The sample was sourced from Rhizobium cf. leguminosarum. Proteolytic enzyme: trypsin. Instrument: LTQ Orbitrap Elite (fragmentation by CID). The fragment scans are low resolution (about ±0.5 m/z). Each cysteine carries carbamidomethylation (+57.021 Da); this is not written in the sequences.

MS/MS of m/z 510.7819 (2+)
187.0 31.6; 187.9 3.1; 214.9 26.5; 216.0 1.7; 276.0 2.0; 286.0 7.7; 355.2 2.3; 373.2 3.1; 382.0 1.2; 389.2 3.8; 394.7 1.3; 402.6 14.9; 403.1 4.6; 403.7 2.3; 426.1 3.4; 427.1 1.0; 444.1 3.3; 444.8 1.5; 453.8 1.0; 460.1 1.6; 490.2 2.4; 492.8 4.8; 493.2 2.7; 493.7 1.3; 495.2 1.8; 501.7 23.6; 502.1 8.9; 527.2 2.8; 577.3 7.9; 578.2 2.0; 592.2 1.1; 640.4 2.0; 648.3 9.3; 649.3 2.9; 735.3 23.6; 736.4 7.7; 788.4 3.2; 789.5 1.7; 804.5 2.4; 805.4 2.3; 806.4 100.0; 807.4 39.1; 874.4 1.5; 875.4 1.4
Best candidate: TLASASTLEK (firm)
Molecular formula: C43H77N11O17 | Calculated mass: 1019.5499 Da | Precursor mass error: -0.6 ppm | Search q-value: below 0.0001 | Stretches of unproven order: T1-L2, L8-E9
Fragment matches: 389.2 -> y3 +LEK, 490.2 -> y4 +T, 577.3 -> y5 +S, 648.3 -> y6 +A, 735.3 -> y7 +S, 806.4 -> y8 +A, 214.9 -> b2 +TL, 286.0 -> b3 +A, 373.2 -> b4 +S, 444.1 -> b5 +A, 874.4 -> b9, 788.4 -> y8-H2O, 355.2 -> b4-H2O, 426.1 -> b5-H2O, 187.0 -> a2, 501.7 -> precursor-H2O^2, 427.1 -> b5-H2O+i, 578.2 -> y5+i, 649.3 -> y6+i, 736.4 -> y7+i, 789.5 -> y8-H2O+i, 807.4 -> y8+i